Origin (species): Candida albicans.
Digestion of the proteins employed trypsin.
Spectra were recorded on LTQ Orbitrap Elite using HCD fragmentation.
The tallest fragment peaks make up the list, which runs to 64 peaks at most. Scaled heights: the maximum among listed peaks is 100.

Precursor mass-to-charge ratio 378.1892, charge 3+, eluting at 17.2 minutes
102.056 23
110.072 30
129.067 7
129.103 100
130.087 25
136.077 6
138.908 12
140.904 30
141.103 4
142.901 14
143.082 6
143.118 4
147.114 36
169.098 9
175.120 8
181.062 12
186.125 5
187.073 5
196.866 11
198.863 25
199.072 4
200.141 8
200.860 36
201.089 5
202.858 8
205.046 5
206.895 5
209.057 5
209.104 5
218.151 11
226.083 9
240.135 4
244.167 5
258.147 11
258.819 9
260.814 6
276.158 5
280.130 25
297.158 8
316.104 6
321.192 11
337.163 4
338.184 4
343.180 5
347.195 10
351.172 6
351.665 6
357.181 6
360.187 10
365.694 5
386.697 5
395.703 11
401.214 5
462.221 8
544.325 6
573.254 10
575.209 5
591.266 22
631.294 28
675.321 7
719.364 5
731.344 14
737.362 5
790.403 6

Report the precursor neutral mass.
The neutral mass is 1131.546 Da, from (m/z − 1.00728) × 3.

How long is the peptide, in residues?
10 residues in total.

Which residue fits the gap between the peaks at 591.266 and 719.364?
The observed gap, 128.098, agrees with the residue mass of lysine (K), 128.095.

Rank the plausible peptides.
ENVAKEDAEK 99%

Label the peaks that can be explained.
102.056: a1; 129.103: y1-H2O; 130.087: y1-NH3; 147.114: y1; 226.083: b2-H2O; 258.147: y2-H2O; 276.158: y2; 347.195: y3; 351.665: y6-NH3^2+; 360.187: y6^2+; 386.697: y7-H2O^2+; 395.703: y7^2+; 462.221: y4; 573.254: y5-H2O; 591.266: y5; 719.364: y6; 790.403: y7